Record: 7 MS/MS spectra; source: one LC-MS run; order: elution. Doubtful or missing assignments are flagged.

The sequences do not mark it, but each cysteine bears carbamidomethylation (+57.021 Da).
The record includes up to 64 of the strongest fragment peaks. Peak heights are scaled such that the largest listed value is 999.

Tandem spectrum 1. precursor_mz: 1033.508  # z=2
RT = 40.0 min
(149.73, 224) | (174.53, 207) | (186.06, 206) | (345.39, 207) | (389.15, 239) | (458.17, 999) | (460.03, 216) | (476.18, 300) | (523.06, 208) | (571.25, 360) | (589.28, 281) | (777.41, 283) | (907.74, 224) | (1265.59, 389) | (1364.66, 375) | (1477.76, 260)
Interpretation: [Acetyl]-MSQSIIVSGESGAGKTENTK
Conf.: weak, 40%
Fragment annotation: 777.41 -> y7 | 1265.59 -> y13 | 1364.66 -> y14 | 1477.76 -> y15 | 389.15 -> b3 | 476.18 -> b4 | 458.17 -> b4-H2O | 571.25 -> b5-H2O

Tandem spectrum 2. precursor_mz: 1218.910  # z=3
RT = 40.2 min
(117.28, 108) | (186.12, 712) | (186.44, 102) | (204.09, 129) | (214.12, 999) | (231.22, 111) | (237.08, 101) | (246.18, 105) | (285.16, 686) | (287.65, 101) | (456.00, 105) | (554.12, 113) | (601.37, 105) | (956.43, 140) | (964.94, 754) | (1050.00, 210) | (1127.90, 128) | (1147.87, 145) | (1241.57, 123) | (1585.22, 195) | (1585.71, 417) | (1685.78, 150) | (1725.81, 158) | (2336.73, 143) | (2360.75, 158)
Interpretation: NVAVTPSSADRVAN[Deamidated]GDGIPGDEQAENKEDDQAGVVK as its M+1 isotope
Conf.: weak, 60%
Fragment annotation: 246.18 -> y2 | 601.37 -> y6 | 964.94 -> y18²⁺ | 1050.00 -> y20²⁺ | 1585.22 -> y31²⁺ | 214.12 -> b2 | 285.16 -> b3 | 1725.81 -> b18 | 956.43 -> y18-NH3²⁺ | 186.12 -> a2

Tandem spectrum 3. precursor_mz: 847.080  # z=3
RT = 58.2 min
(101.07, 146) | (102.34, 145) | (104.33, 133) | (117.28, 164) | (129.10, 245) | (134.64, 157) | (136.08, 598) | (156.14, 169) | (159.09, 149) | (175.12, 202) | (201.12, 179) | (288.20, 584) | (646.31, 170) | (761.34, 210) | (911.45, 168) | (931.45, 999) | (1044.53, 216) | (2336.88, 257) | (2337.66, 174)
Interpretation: NKSAQSLEYCAELLGLDQDDLR as its M+1 isotope
Conf.: strong, 85%
Next best: N[Deamidated]KSAQSLEYCAELLGLDQDDLR (very weak, 5%)
Mods: only the fixed ones; Backbone bonds with an ion: 6 of 21; From protein: Unconventional myosin-VI (MYO6, Q9UM54)
Fragment annotation under the best match: 175.12 -> y1 | 288.20 -> y2 | 646.31 -> y5 | 761.34 -> y6 | 931.45 -> y8 | 1044.53 -> y9 | 201.12 -> internal SL | 101.07 -> Q immonium | 136.08 -> Y immonium

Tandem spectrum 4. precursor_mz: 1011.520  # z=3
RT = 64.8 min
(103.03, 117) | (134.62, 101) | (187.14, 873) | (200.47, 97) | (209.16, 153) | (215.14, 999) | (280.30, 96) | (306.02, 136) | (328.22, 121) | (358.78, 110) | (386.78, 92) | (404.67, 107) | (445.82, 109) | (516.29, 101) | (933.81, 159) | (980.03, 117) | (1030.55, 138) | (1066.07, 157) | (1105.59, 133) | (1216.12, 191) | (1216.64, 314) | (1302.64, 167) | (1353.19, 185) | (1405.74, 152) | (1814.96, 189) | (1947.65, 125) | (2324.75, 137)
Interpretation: TLLTGDGGGEATGSPLAQGKDAYELEVLLR as its M+1 isotope
Conf.: weak, 40%
Fragment annotation: 980.03 -> y18²⁺ | 1030.55 -> y19²⁺ | 1066.07 -> y20²⁺ | 1216.12 -> y24²⁺ | 215.14 -> b2 | 328.22 -> b3 | 187.14 -> a2

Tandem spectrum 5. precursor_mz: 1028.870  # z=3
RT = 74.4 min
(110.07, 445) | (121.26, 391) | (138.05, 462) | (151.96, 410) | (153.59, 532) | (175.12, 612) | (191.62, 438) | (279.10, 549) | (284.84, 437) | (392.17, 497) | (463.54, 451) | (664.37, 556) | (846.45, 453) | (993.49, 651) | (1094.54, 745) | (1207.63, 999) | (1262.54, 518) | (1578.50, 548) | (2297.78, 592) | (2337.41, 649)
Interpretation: DYLIDGSRGILSGTSDLLLTFDEAEVRK as its M+1 isotope
Conf.: weak, 60%
Fragment annotation: 846.45 -> y7 | 993.49 -> y8 | 1094.54 -> y9 | 1207.63 -> y10 | 279.10 -> b2 | 392.17 -> b3

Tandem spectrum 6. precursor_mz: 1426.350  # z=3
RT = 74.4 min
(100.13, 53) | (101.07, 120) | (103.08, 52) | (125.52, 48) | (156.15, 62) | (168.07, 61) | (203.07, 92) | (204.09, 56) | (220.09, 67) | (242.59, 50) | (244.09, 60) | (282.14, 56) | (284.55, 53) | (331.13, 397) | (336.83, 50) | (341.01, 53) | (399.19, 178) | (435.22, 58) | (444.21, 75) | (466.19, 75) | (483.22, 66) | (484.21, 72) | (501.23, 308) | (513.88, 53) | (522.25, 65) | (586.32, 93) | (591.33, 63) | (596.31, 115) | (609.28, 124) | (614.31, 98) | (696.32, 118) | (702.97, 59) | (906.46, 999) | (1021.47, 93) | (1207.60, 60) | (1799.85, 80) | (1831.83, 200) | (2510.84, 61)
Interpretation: SDQIGLPDFNAGAM[Oxidation]ENWGLVTYRENSLLFDPLSSSSSNK as its M+1 isotope
Conf.: moderate, 70%
Next best: SDQIGLP[Oxidation]DFNAGAMENWGLVTYRENSLLFDPLSSSSSNK as its M+1 isotope (very weak, 10%)
From protein: Aminopeptidase N (ANPEP, P15144)
Fragment annotation under the best match: 435.22 -> y4 | 522.25 -> y5 | 609.28 -> y6 | 696.32 -> y7 | 906.46 -> y9 | 1021.47 -> y10 | 1207.60 -> y22²⁺ | 1831.83 -> y33²⁺ | 203.07 -> b2 | 331.13 -> b3 | 444.21 -> b4 | 501.23 -> b5 | 614.31 -> b6 | 1799.85 -> y33-CH4SO²⁺ | 483.22 -> b5-H2O | 484.21 -> b5-NH3 | 596.31 -> b6-H2O | 586.32 -> a6 | 244.09 -> internal DQ | 101.07 -> Q immonium

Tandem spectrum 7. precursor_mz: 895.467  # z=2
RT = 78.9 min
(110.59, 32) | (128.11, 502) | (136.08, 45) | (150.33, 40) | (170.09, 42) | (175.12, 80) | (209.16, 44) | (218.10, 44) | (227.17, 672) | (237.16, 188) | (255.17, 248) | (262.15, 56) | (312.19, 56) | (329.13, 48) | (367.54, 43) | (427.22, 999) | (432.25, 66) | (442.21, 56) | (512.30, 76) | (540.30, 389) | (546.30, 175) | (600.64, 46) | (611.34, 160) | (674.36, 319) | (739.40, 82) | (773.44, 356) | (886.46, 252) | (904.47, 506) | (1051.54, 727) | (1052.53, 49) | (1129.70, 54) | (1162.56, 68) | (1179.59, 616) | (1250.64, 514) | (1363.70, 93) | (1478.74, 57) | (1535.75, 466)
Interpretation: [Acetyl]-IVGDLAQFMVQNGLSR
Conf.: strong, 85%
Mods: acetylation on the N-terminus; Backbone bonds with an ion: 13 of 15; From protein: Pyruvate carboxylase, mitochondrial (PC, P11498)
Fragment annotation: 175.12 -> y1 | 262.15 -> y2 | 432.25 -> y4 | 546.30 -> y5 | 674.36 -> y6 | 773.44 -> y7 | 904.47 -> y8 | 1051.54 -> y9 | 1179.59 -> y10 | 1250.64 -> y11 | 1363.70 -> y12 | 1478.74 -> y13 | 1535.75 -> y14 | 255.17 -> b2 | 312.19 -> b3 | 427.22 -> b4 | 540.30 -> b5 | 611.34 -> b6 | 739.40 -> b7 | 886.46 -> b8 | 1162.56 -> y10-NH3 | 237.16 -> b2-H2O | 128.11 -> a1 | 227.17 -> a2

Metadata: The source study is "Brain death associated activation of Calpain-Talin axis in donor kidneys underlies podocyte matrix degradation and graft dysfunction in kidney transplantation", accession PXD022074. The biological source of the sample is Homo sapiens. The sample: run type: fraction series; material: kidney cortex biopsy, pooled; fraction: gel slice 06. The peptides come from proteins digested with trypsin. MS instrument: Q Exactive HF.